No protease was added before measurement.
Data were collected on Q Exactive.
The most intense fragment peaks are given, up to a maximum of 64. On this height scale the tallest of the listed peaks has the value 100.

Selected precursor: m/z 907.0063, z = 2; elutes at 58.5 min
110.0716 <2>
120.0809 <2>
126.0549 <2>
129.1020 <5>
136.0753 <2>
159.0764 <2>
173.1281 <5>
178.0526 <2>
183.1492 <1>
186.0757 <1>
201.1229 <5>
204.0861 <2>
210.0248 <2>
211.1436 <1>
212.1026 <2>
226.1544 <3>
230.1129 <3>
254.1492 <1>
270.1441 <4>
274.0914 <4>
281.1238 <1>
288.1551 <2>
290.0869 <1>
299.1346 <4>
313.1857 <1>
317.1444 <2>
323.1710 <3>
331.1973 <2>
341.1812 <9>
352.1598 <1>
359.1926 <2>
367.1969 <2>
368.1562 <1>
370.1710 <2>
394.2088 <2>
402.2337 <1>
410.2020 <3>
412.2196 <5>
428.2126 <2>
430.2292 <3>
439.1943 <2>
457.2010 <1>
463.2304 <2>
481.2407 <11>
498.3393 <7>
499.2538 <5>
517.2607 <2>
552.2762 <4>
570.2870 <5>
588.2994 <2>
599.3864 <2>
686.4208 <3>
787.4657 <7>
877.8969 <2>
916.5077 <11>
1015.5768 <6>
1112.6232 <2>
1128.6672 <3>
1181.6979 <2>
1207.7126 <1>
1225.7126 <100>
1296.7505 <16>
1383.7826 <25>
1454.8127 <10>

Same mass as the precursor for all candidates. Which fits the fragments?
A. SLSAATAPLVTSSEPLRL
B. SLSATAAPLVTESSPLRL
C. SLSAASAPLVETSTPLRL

The answer is C, SLSAASAPLVETSTPLRL. How many b and y ions match? 7 for A, 5 for B and 17 for C.

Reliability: near certain
Marked peaks:
y(11): 1225.71
y(13): 1383.78
y(12): 1296.75
y(8): 916.51
y(14): 1454.81
b(4)-H2O: 341.18
y(4): 498.34
y(7): 787.47
y(9): 1015.58
b(5)-H2O: 412.22
b(7)-H2O: 570.29
b(2): 201.12
a(2): 173.13
b(6)-H2O: 499.25
b(3)-H2O: 270.14
SAA internal: 230.11
y(10): 1128.67
b(5): 430.23
y(6): 686.42
SA internal: 159.08
b(3): 288.16
y(5): 599.39
a(4): 331.20
b(7): 588.30
b(4): 359.19
SAAS internal: 317.14
b(6): 517.26
SAA-H2O internal: 212.10
a(5): 402.23
PL internal: 211.14
y(11)-H2O: 1207.71
PL-CO internal: 183.15